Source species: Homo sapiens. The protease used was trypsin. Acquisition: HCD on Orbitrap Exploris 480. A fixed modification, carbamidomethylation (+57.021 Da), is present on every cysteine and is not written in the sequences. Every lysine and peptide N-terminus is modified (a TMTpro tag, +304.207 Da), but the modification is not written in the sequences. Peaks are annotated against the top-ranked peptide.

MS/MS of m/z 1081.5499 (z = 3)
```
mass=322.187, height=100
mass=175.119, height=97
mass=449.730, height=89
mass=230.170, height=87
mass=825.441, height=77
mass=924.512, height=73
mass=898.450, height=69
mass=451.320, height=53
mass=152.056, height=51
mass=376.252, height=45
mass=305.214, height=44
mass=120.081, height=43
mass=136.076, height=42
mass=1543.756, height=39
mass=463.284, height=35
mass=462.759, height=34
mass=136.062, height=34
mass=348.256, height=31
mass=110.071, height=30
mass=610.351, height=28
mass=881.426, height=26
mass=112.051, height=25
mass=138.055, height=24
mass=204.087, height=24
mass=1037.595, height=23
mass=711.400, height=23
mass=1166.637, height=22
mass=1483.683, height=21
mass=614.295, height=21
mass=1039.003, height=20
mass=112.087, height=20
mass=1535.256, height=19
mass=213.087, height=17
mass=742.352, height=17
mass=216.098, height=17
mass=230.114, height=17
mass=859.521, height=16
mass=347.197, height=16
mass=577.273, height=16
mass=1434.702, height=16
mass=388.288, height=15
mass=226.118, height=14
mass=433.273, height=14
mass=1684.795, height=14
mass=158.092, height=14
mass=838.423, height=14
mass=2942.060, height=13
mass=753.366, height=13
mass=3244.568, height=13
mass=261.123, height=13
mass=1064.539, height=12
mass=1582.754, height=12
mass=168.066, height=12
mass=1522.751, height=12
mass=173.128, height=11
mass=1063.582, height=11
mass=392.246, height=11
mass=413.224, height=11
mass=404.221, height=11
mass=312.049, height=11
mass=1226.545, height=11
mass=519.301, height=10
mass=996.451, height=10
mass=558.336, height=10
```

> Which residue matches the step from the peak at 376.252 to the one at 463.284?
That is a gap of 87.032, so it matches serine (S) (residue mass 87.032).

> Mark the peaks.
175.119 -> y1 +R; 322.187 -> y2 +F; 226.118 -> y3++ +E; 614.295 -> y4 +Y; 898.450 -> y6 +QR; 449.730 -> y6++; 1039.003 -> y17++; 376.252 -> b1 +A; 463.284 -> b2 +S; 610.351 -> b3 +F; 711.400 -> b4 +T; 825.441 -> b5 +N; 924.512 -> b6 +V; 1037.595 -> b7 +I; 1166.637 -> b8 +E; 158.092 -> y1-NH3; 753.366 -> y5-NH3; 881.426 -> y6-NH3; 996.451 -> y7-NH3; 1226.545 -> y9-NH3; 1483.683 -> y12-NH3; 1582.754 -> y13-NH3; 348.256 -> a1; 216.098 -> int TN; 230.114 -> int TQ; 577.273 -> int QRYE; 112.087 -> R-NH3 immonium; 120.081 -> F immonium; 136.076 -> Y immonium; 305.214 -> intact tag

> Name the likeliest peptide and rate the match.
ASFTNVIETQFTVSGLTEDQRYEFR
Match probability: 0.99

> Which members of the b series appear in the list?
b1, b2, b3, b4, b5, b6, b7 and b8.

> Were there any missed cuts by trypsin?
Missed cleavage count: 1; located after R21.

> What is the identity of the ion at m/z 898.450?
The ion y6 accounts for m/z 898.450: the last 6 residues (QRYEFR), charge 1+.

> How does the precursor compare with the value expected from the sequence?
The calculated m/z equals 1081.5478; accordingly, the error equals +1.9 ppm.